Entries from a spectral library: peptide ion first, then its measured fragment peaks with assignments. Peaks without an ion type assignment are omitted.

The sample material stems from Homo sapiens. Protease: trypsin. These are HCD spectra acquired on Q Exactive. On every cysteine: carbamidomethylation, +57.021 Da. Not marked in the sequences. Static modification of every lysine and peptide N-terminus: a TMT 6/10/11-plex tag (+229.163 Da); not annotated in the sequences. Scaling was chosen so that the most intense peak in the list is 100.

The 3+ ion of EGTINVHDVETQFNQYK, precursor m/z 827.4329
120.081 5.7 <imm. F>, 136.076 2.7 <imm. Y>, 230.114 2.4 <internal TQ>, 230.170 40.8 <cleaved tag>, 253.093 24.6 <internal HD>
352.161 9.5 <internal VHD>, 359.213 6.4 <b1>, 376.275 41.7 <y1>, 466.202 1.9 <internal NVHD>, 481.205 4.7 <internal HDVE>
489.287 2.6 <a3>, 490.771 11.9 <b7^2>, 517.281 22.4 <b3>, 539.277 4.7 <b8-18^2>, 539.339 24.6 <y2>
539.772 4.8 <b8-17^2>, 548.285 100.0 <b8^2>, 597.819 19.9 <b9^2>, 602.370 5.3 <a4>, 630.366 18.1 <b4>
649.389 2.1 <y3-18>, 650.371 7.2 <y3-17>, 662.340 12.0 <b10^2>, 667.398 8.9 <y3>, 703.859 10.2 <b11-18^2>
716.413 2.7 <a5>, 744.409 79.9 <b5>, 764.410 2.4 <y4-17>, 767.888 4.8 <b12-18^2>, 776.893 2.3 <b12^2>
781.440 20.6 <y4>, 815.482 12.6 <a6>, 843.477 50.4 <b6>, 911.488 2.2 <y5-17>, 928.508 26.0 <y5>
980.531 5.1 <b7>, 1039.544 5.3 <y6-17>, 1056.564 7.0 <y6>, 1095.562 8.3 <b8>, 1157.613 9.5 <y7>
1286.657 6.8 <y8>, 1385.723 2.7 <y9>, 1500.753 4.8 <y10>
Confidence: 99%

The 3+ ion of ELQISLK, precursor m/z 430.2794
173.129 15.1 <internal IS-28>, 201.123 1.5 <internal IS>, 230.170 35.8 <cleaved tag>, 331.218 10.8 <a1>, 359.213 64.6 <b1>
359.248 1.6 <y1-17>, 376.276 85.0 <y1>, 444.302 17.1 <a2>, 454.285 1.2 <b2-18>, 472.297 73.5 <b2>
472.331 1.7 <y2-17>, 489.360 48.5 <y2>, 558.381 3.2 <y3-18>, 572.361 19.6 <a3>, 576.392 60.2 <y3>
583.327 1.9 <b3-17>, 600.355 100.0 <b3>, 685.445 1.2 <a4>, 689.475 10.7 <y4>, 713.439 4.2 <b4>
782.462 6.4 <b5-18>, 800.472 4.2 <b5>
Confidence: 99%

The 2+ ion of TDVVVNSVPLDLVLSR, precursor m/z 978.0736
158.093 3.4 <y1-17>, 175.119 17.9 <y1>, 183.150 3.3 <internal PL-28>, 211.145 2.9 <internal PL>, 213.160 3.1 <internal LV>
230.170 29.8 <cleaved tag>, 245.125 4.9 <y2-17>, 262.151 5.2 <y2>, 303.224 7.4 <a1>, 326.171 33.2 <internal PLD>
328.187 3.1 <internal DLV>, 331.218 13.5 <b1>, 358.209 6.7 <y3-17>, 375.235 4.7 <y3>, 439.256 15.0 <internal PLDL>
446.245 100.0 <b2>, 474.304 4.4 <y4>, 517.320 10.3 <a3>, 538.324 10.3 <internal PLDLV>, 545.314 54.2 <b3>
587.388 76.0 <y5>, 616.388 8.6 <a4>, 644.383 49.0 <b4>, 702.419 4.2 <y6>, 715.454 3.9 <a5>
743.452 24.5 <b5>, 857.495 14.1 <b6>, 895.526 3.4 <y8-17>, 912.553 24.6 <y8>, 926.515 12.3 <b7-18>
944.527 19.2 <b7>, 969.564 7.8 <p-17^2>, 1011.623 6.3 <y9>, 1015.597 3.3 <a8>, 1025.583 14.8 <b8-18>
1043.594 16.5 <b8>, 1098.653 9.9 <y10>, 1212.696 17.9 <y11>, 1311.765 20.3 <y12>, 1368.755 4.3 <b11>
1410.835 12.6 <y13>, 1411.838 13.1 <y13+i>, 1509.900 12.4 <y14>, 1510.904 13.8 <y14+i>, 1624.926 4.6 <y15>
1625.932 6.3 <y15+i>
Confidence: 99%

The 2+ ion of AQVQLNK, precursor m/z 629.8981
230.170 100.0 <cleaved tag>, 273.212 11.5 <a1>, 301.207 22.3 <b1>, 376.275 19.3 <y1>, 401.270 7.5 <a2>
429.266 33.6 <b2>, 490.318 15.2 <y2>, 500.340 11.5 <a3>, 528.335 13.2 <b3>, 603.403 16.3 <y3>
621.383 9.8 <p-17^2>, 656.392 23.0 <b4>, 714.433 6.9 <y4-17>, 731.463 13.5 <y4>, 769.478 10.1 <b5>
830.527 9.8 <y5>, 883.522 7.0 <b6>, 958.589 5.8 <y6>
Confidence: 99%